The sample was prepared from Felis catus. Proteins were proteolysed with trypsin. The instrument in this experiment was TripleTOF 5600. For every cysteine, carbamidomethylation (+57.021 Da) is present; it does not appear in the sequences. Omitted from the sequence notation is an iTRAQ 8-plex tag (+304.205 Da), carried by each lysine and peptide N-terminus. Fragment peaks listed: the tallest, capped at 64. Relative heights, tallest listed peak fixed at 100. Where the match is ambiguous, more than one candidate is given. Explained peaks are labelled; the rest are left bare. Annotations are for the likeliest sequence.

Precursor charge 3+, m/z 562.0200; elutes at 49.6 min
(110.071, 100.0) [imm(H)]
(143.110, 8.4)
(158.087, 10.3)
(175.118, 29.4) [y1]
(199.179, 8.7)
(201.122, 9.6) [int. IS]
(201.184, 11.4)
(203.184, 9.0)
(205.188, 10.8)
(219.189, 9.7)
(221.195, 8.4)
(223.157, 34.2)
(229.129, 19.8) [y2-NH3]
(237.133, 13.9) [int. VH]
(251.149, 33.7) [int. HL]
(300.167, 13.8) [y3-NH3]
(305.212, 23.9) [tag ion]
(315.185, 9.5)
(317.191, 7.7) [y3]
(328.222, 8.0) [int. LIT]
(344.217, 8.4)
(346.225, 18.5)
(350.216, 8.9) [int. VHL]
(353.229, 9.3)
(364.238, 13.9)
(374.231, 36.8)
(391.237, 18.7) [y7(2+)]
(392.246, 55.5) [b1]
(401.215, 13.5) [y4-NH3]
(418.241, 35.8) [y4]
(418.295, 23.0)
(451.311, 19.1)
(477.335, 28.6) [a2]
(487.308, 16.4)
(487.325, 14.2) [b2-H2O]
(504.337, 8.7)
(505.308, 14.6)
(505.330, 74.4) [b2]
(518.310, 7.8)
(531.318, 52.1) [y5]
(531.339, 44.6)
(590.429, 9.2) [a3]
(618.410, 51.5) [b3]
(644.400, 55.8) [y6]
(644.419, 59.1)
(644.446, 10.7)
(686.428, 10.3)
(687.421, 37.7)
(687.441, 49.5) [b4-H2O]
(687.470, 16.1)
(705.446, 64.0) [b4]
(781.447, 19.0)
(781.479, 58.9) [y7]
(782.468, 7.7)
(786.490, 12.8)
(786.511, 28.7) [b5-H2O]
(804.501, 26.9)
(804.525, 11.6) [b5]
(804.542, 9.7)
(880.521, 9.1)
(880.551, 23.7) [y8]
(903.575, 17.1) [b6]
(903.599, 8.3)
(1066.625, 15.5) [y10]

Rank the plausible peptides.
{"SLISVVHLITAAR": "99%"}

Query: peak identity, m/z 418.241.
m/z 418.241: y4, the last 4 residues (TAAR), charge 1+.

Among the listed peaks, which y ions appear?
y1, y3, y4, y5, y6, y7, y8 and y10.